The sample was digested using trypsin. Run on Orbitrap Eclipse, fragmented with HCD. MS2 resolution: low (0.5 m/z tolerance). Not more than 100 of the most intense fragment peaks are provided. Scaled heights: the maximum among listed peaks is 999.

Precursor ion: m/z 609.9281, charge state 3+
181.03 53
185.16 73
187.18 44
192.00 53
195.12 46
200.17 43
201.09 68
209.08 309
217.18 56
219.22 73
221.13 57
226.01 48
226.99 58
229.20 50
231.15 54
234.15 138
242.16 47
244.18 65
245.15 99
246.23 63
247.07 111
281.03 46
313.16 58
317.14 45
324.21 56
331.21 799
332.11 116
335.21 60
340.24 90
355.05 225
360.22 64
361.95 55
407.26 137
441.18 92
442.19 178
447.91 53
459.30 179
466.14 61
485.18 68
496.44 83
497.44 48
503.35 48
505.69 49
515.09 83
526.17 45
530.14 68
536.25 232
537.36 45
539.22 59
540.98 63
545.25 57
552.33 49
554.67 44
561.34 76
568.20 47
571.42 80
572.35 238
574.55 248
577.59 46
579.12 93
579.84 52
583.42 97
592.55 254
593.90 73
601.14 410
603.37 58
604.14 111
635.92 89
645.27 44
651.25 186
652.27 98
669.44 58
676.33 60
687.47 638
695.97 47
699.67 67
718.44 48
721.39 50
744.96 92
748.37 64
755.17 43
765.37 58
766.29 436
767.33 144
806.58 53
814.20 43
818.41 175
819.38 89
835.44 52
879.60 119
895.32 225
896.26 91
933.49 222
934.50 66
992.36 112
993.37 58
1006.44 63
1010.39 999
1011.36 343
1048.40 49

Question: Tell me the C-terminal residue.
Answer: Lysine, written K.

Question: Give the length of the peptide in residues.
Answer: It contains 15 residues.

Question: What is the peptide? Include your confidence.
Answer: RSYEDDEDMDLQPSK (secure, 99%)

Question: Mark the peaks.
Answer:
| m/z | ion |
|---|---|
| 234.15 | y(2) |
| 244.18 | b(2) |
| 313.16 | y(3)-H2O |
| 331.21 | y(3) |
| 407.26 | b(3) |
| 441.18 | y(4)-H2O |
| 442.19 | y(4)-NH3 |
| 459.30 | y(4) |
| 505.69 | b(8)²⁺ |
| 536.25 | b(4) |
| 537.36 | b(4) 13C |
| 571.42 | b(9)²⁺ |
| 572.35 | y(5) |
| 604.14 | parent-H2O³⁺ |
| 651.25 | b(5) |
| 652.27 | b(5) 13C |
| 687.47 | y(6) |
| 766.29 | b(6) |
| 767.33 | b(6) 13C |
| 818.41 | y(7) |
| 819.38 | y(7) 13C |
| 895.32 | b(7) |
| 896.26 | b(7) 13C |
| 933.49 | y(8) |
| 934.50 | y(8) 13C |
| 992.36 | b(8)-H2O |
| 1010.39 | b(8) |
| 1011.36 | b(8) 13C |